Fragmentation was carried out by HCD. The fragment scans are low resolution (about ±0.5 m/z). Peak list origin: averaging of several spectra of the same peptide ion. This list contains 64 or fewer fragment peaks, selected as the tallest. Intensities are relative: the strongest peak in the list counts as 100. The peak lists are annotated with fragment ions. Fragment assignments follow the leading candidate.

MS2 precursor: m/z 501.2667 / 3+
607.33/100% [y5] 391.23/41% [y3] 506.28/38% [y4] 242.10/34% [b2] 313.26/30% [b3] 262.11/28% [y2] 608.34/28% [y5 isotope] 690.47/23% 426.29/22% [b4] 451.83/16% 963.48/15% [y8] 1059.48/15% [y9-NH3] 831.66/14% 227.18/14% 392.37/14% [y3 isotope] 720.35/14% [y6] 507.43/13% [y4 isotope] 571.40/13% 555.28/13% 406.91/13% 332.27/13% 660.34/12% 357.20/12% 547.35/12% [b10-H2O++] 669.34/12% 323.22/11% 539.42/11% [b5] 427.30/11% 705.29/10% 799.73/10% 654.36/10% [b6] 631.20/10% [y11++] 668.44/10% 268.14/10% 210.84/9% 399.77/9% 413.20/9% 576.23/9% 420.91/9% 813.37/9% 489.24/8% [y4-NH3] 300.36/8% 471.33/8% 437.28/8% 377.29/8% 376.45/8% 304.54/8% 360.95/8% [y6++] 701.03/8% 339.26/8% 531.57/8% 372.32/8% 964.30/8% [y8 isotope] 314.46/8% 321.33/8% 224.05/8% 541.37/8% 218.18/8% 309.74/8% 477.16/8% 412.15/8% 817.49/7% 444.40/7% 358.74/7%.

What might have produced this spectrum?
IQAILDQLTDESR
Reliability: firm, 99%

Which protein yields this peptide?
Probable inner membrane protein Smp (ytjB, P0AGC7), residues 74 to 86.